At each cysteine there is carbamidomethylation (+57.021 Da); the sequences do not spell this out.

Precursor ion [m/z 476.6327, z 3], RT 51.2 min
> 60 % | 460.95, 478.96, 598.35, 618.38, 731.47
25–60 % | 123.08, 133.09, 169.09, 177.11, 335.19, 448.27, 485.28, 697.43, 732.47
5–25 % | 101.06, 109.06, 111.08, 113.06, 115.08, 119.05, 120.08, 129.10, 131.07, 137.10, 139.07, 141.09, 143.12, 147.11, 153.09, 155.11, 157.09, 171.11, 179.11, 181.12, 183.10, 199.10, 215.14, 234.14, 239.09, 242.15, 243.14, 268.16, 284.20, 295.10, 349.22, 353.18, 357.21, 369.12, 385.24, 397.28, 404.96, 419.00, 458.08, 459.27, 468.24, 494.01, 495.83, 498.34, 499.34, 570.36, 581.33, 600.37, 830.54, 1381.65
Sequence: KDLQIVLGLITSK
Assignment confidence: confident
PTMs: none
Molecular formula: C65H118N16O19
Matched intensity: 46%
Cleavages seen: 9 of 12
Species: Bacillus subtilis
Neutral mass: 1426.876 Da
Annotated peaks:
| m/z | ion |
|---|---|
| 109.06 | y2-NH3++ |
| 129.10 | y1-H2O |
| 143.12 | LG-CO internal |
| 147.11 | y1 |
| 171.11 | LG internal |
| 179.11 | b3++ |
| 215.14 | IT internal |
| 234.14 | y2 |
| 242.15 | LQ internal |
| 243.14 | b4++ |
| 284.20 | LGL internal |
| 335.19 | y3 |
| 349.22 | b6++ |
| 357.21 | b3 |
| 385.24 | GLIT internal |
| 397.28 | LGLI internal |
| 448.27 | y4 |
| 468.24 | b4-NH3 |
| 485.28 | b4 |
| 581.33 | b5-NH3 |
| 598.35 | b5 |
| 600.37 | y6-H2O |
| 618.38 | y6 |
| 697.43 | b6 |
| 731.47 | y7 |
| 830.54 | y8 |

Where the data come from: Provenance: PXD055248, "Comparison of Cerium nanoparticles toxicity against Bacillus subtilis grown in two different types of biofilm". The sample was sourced from Bacillus subtilis. Sample details: strain: NCIB3610. Proteolysis: trypsin. What were the spectra measured on? Q Exactive.